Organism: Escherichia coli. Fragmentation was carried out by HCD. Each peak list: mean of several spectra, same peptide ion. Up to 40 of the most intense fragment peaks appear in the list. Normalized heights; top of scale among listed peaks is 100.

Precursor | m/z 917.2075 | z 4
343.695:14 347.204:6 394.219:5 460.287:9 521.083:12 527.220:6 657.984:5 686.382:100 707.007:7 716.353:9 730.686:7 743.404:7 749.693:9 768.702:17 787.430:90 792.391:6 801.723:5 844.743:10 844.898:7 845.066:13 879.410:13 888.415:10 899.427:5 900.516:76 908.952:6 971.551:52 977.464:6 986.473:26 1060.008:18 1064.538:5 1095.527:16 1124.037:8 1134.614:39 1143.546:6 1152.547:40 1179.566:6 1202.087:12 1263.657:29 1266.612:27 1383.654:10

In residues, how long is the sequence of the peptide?
Peptide length = 35 residues.

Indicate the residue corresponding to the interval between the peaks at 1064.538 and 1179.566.
That is a gap of 115.028, so it matches asparagine (N) with deamidation (residue mass 115.027).

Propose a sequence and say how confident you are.
ADTKSNVYGKN[Deamidated]HDTGVSPVFAGGVEYAITPEIATR
Estimated probability: 98%
Could also be: none

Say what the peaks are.
347.204 (y3+), 460.287 (y4+), 686.382 (y6+), 343.695 (y6++), 787.430 (y7+), 394.219 (y7++), 900.516 (y8+), 971.551 (y9+), 1134.614 (y10+), 1263.657 (y11+), 716.353 (b7+), 1064.538 (b10+), 1179.566 (b11+), 844.898 (b16++), 888.415 (b17++), 986.473 (b19++), 657.984 (b19+++), 1060.008 (b20++), 707.007 (b20+++), 1095.527 (b21++), 730.686 (b21+++), 1124.037 (b22++), 749.693 (b22+++), 1152.547 (b23++), 768.702 (b23+++), 1202.087 (b24++), 801.723 (b24+++), 1266.612 (b25++), 844.743 (b25+++), 1383.654 (b27++), 977.464 (b19-H2O++), 1143.546 (b23-H2O++), 845.066 (b25+++ M+1)

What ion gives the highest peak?
m/z 686.382 is due to y6+, that is, the last 6 residues (PEIATR), charge 1+.